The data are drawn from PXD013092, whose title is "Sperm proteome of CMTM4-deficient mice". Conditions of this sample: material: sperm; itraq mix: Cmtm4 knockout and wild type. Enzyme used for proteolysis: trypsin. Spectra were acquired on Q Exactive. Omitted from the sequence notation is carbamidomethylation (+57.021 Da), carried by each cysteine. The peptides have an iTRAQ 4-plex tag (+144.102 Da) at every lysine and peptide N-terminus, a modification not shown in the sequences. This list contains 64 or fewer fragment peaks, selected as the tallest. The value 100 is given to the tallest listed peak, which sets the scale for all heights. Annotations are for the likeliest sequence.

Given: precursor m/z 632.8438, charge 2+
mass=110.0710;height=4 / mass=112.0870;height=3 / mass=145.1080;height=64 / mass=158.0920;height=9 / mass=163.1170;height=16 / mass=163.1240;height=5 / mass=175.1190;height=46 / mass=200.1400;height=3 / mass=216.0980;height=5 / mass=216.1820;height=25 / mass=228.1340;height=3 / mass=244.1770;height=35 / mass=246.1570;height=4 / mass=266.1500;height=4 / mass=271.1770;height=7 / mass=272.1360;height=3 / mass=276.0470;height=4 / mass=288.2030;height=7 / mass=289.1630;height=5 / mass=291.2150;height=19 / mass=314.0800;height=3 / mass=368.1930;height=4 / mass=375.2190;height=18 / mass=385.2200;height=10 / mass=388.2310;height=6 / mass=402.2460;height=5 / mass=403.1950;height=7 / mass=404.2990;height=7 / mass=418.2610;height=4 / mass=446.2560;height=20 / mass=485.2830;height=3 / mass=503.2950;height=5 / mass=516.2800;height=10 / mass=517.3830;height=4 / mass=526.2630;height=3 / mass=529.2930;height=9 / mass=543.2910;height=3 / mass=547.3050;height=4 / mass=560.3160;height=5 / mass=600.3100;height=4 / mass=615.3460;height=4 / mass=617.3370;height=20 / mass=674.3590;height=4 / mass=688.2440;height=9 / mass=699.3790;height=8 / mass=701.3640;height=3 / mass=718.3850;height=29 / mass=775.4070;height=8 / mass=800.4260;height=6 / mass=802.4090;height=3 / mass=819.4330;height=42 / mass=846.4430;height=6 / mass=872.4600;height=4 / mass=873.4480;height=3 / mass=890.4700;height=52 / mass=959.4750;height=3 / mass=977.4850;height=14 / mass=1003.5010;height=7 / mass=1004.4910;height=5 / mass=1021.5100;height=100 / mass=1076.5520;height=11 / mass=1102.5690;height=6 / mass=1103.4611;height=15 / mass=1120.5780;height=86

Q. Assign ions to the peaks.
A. y1+ at 175.1190, y2+ at 288.2030, y3+ at 402.2460, y4+ at 503.2950, y5+ at 560.3160, y6+ at 617.3370, y7+ at 718.3850, y8+ at 819.4330, y9+ at 890.4700, y10+ at 1021.5100, b1+ at 244.1770, b2+ at 375.2190, b3+ at 446.2560, b4+ at 547.3050, b9+ at 977.4850, y1-NH3+ at 158.0920, y2-NH3+ at 271.1770, y3-NH3+ at 385.2200, y4-H2O+ at 485.2830, y5-NH3+ at 543.2910, y6-NH3+ at 600.3100, y7-NH3+ at 701.3640, y8-NH3+ at 802.4090, y9-H2O+ at 872.4600, y9-NH3+ at 873.4480, y10-H2O+ at 1003.5010, y10-NH3+ at 1004.4910, b4-H2O+ at 529.2930, b9-H2O+ at 959.4750, a1+ at 216.1820, a3+ at 418.2610, int NL-CO at 200.1400, int TN at 216.0980, int NL at 228.1340, Imm-R-NH3 at 112.0870, whole tag at 145.1080

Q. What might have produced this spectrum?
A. {"VMATTGGTNLR": "near certain, 99%"}

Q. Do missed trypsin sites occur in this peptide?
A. There are none.

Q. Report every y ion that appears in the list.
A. y1, y2, y3, y4, y5, y6, y7, y8, y9 and y10.